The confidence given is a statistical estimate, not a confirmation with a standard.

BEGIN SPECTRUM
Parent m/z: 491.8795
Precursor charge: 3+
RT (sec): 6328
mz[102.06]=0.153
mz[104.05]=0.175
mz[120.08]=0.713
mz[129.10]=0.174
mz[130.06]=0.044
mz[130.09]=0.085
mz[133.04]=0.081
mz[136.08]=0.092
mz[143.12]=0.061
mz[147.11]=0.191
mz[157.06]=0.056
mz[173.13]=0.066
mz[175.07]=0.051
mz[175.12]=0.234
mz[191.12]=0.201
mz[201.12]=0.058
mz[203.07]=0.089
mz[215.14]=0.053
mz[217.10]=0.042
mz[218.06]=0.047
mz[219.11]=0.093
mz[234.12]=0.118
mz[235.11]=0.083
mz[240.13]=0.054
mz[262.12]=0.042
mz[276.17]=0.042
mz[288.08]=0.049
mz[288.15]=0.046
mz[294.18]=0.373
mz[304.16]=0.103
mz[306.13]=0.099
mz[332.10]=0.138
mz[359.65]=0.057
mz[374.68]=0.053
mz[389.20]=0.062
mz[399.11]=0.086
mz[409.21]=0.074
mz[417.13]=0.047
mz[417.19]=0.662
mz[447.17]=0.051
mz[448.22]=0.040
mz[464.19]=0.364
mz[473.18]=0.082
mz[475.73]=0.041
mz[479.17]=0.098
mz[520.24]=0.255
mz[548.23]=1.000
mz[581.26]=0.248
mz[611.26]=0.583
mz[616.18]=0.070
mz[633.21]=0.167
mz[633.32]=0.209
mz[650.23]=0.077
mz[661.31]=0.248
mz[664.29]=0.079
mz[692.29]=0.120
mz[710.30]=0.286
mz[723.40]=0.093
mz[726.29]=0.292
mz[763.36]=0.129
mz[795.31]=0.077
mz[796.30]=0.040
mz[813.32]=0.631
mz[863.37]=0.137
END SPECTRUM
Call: RMEMISDFC(cam)ER [firm, 99%]
Mods: carbamidomethylation on C9
Theoretical neutral mass: 1472.6210 Da
Explained intensity: 63%
Source protein: Histo-blood group ABO system transferase (ABO, P16442)
Protein positions: 188-198
Organism: Homo sapiens
Measured neutral mass: 1472.617 Da
Residues the ladder does not order: R1-M2
Assigned peaks: 102.06 E immonium, 104.05 M immonium, 120.08 F immonium, 133.04 C(cam) immonium, 173.13 internal-IS-CO, 175.07 internal-SD-CO, 175.12 y1, 201.12 internal-IS, 203.07 internal-SD, 288.15 b2, 304.16 y2, 306.13 y4²⁺, 374.68 b6²⁺, 389.20 a3, 417.19 b3, 447.17 y3-NH3, 464.19 y3, 520.24 a4, 548.23 b4, 611.26 y4, 633.32 a5, 661.31 b5, 726.29 y5, 795.31 y6-H2O, 813.32 y6, 863.37 b7

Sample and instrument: Derived from Homo sapiens. FFPE tissue microdissection, protein extraction, digestion, LC-MS/MS on Q Exactive; total protein approach quantification. The proteins underwent trypsin digestion. The method of fragmentation was HCD.